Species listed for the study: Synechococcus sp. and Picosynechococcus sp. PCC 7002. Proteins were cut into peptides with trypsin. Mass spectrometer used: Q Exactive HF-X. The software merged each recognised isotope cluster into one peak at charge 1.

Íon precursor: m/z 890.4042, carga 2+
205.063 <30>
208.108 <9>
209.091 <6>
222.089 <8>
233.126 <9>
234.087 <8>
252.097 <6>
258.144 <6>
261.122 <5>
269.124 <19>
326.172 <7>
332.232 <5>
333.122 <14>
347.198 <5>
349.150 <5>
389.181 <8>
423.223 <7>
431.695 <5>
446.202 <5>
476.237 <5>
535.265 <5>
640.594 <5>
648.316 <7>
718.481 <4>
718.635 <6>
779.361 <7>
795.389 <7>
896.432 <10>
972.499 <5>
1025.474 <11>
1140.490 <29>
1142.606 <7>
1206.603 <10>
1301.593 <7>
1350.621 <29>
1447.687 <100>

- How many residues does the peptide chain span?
  The peptide is 16 residues long.

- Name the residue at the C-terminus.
  K, lysine.

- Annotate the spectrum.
  b2 at 205.063, y2-H2O at 258.144, b3-CH4SO at 269.124, internal PID at 326.172, b3 at 333.122, internal PPID at 423.223, y4 at 476.237, y6 at 648.316, y14-H2O 2+ at 779.361, y7 at 795.389, y8 at 896.432, y9 at 1025.474, y10 at 1140.490, y12 at 1350.621, y13 at 1447.687

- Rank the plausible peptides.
  GM[Oxidation]QPPIDETFTAEAEK
Estimated confidence: 90%

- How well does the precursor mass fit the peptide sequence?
  The computed m/z is 890.4089; the error is therefore -5.3 ppm.

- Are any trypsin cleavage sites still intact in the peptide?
  Missed cleavages: none.

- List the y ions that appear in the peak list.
  y4, y6, y7, y8, y9, y10, y12 and y13.

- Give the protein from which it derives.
  Ferredoxin--NADP reductase (petH, P31973, Picosynechococcus sp.), residues 364 to 379.